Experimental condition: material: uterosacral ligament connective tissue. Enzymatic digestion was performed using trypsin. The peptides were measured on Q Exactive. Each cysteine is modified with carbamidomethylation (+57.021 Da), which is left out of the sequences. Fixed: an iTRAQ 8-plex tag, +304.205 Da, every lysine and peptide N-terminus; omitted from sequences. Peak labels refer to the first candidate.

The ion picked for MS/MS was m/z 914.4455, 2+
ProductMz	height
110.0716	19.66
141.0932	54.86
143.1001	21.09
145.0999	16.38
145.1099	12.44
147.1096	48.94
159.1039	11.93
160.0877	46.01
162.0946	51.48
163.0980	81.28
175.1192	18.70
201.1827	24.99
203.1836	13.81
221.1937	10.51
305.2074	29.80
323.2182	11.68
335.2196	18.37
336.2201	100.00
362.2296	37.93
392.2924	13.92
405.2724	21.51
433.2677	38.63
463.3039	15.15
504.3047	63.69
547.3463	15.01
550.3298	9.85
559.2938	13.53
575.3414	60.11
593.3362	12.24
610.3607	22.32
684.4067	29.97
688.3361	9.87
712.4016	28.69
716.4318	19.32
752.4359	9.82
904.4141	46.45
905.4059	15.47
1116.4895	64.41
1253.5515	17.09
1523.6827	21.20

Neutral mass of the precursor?
1826.876 Da, the result of (m/z minus 1.00728) times 2.

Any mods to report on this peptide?
No, none.

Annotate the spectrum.
y1+ +R at 175.1192, y4+ +QQQ at 559.2938, y5+ +E at 688.3361, y7+ +SE at 904.4141, y9+ +PD at 1116.4895, y10+ +H at 1253.5515, b1+ +G at 362.2296, b2+ +A at 433.2677, b3+ +A at 504.3047, b4+ +A at 575.3414, b5+ +H at 712.4016, a2+ at 405.2724, a4+ at 547.3463, a5+ at 684.4067, imm(H) at 110.0716

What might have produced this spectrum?
GAAAHPDSEEQQQR (very strong)

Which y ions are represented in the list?
y1, y4, y5, y7, y9 and y10.